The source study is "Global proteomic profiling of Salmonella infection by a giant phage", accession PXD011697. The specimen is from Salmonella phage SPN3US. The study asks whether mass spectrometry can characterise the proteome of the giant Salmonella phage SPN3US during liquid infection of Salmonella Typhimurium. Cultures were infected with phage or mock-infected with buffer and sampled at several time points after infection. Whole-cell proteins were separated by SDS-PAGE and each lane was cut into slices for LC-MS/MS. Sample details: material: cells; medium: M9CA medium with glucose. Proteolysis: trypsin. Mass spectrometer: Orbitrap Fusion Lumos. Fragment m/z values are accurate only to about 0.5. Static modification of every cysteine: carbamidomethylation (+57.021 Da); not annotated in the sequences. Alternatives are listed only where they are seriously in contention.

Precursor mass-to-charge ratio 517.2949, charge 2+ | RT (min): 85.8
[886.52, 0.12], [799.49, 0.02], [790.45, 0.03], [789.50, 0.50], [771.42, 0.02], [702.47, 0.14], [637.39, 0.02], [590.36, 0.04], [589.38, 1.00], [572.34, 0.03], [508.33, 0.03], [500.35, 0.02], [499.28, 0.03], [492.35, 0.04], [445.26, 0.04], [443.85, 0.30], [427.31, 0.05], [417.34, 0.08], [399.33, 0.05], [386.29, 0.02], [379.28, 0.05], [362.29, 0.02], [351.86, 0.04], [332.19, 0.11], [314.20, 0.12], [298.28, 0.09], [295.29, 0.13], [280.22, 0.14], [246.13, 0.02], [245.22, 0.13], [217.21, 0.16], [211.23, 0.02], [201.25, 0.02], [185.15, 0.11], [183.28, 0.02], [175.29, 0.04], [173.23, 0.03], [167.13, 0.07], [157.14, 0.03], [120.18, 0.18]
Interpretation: FPSLPIFGR
P(correct): 0.99
Observed mass: 1032.575 Da; Residues whose order the peaks leave open: F7-G8
Fragment matches: y1-H2O (157.14); y1 (175.29); a2 (217.21); b2 (245.22); y5(2+) (295.29); b3-H2O (314.20); b3 (332.19); y6(2+) (351.86); y3-NH3 (362.29); y3 (379.28); a4 (417.34); b4-H2O (427.31); y8(2+) (443.85); b4 (445.26); y4 (492.35); precursor-H2O(2+) (508.33); y5-NH3 (572.34); y5 (589.38); y5+i (590.36); b6-H2O (637.39); y6 (702.47); y7-H2O (771.42); y7 (789.50); y7+i (790.45); y8 (886.52)